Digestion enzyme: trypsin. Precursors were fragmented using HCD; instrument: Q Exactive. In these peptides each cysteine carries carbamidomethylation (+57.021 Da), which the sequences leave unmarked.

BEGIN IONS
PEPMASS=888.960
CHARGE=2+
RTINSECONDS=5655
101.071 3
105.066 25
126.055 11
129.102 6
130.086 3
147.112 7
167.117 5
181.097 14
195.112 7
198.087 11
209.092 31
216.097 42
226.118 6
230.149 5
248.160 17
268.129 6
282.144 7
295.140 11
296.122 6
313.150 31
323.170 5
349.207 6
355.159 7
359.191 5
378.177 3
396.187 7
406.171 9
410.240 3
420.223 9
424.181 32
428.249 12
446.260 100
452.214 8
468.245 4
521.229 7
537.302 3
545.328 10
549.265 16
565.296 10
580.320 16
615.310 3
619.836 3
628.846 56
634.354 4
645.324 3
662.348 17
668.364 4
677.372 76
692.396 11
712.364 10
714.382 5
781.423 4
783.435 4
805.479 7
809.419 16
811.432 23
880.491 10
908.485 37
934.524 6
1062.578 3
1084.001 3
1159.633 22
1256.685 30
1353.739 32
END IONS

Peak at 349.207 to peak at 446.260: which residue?
Here the gap is 97.053, a match for proline (P) with its residue mass of 97.053.

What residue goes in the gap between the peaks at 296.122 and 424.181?
The spacing of 128.059 matches glutamine (Q), whose residue mass is 128.059.

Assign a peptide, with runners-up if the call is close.
(pyro)-QPSQPPPQEIFVPTTK
How sure: near certain, 99%
Other candidates: none in contention

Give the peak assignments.
446.260 (y4); 677.372 (y12^2); 628.846 (y11^2); 216.097 (internal SQ); 1353.739 (y12); 424.181 (b4); 209.092 (b2); 313.150 (internal PSQ); 1256.685 (y11); 1159.633 (y10); 662.348 (internal PPPQEI); 248.160 (y2); 580.320 (y10^2); 549.265 (internal PPPQE); 181.097 (a2); 428.249 (y4-H2O); 295.140 (internal PSQ-H2O); 198.087 (internal SQ-H2O); 692.396 (y6); 712.364 (internal PPQEIF); 545.328 (y5); 565.296 (internal PPQEI); 406.171 (b4-H2O); 420.223 (internal QPPP); 452.214 (internal PPQE); 195.112 (internal PP); 396.187 (a4); 355.159 (internal PQE); 805.479 (y7); 521.229 (b5); 147.112 (y1); 934.524 (y8); 296.122 (b3); 349.207 (y3); 268.129 (a3); 129.102 (y1-H2O); 226.118 (internal QP); 230.149 (y2-H2O); 714.382 (internal PQEIFV); 167.117 (internal PP-CO); 323.170 (internal QPP); 468.245 (internal PQEI); 668.364 (y12-H2O^2); 101.071 (imm. Q); 619.836 (y11-H2O^2); 130.086 (y1-NH3); 1062.578 (y9); 615.310 (internal PQEIF)

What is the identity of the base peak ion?
m/z 446.260 is identified as y4, representing the last 4 residues (PTTK), charge 1+.

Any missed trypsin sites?
None present.